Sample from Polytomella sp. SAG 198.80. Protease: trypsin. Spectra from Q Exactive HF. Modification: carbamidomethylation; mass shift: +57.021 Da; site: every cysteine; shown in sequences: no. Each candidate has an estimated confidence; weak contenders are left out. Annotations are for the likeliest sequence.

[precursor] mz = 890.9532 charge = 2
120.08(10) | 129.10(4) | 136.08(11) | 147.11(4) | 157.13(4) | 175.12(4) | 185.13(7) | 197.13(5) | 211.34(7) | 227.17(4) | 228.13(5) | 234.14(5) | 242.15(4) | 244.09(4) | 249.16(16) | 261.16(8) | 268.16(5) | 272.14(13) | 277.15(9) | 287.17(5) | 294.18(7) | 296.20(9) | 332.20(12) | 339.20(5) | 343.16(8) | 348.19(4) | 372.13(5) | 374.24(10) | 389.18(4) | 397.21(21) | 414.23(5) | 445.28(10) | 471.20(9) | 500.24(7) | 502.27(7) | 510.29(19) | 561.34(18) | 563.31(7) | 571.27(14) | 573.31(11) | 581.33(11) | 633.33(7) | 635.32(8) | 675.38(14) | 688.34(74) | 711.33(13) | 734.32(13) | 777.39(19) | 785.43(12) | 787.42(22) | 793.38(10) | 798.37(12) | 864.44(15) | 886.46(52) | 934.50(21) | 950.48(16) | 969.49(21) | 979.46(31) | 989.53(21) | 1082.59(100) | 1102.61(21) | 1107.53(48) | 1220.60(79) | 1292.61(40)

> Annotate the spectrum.
120.08 -> imm F, 129.10 -> y1-H2O, 136.08 -> imm Y, 147.11 -> y1, 157.13 -> a2, 185.13 -> b2, 234.14 -> y2, 332.20 -> b3, 397.21 -> y3, 510.29 -> y4, 563.31 -> y5-H2O, 581.33 -> y5, 635.32 -> b6, 785.43 -> y7, 886.46 -> y8, 1082.59 -> y10-CH4SO

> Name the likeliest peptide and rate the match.
ALFMTALM[Oxidation]TGFAIYSK
Match confidence: 0.90
Other candidates: ALFM[Oxidation]TALMTGFAIYSK [0.10]
The peaks do not settle the modification site.

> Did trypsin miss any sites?
No missed cleavages.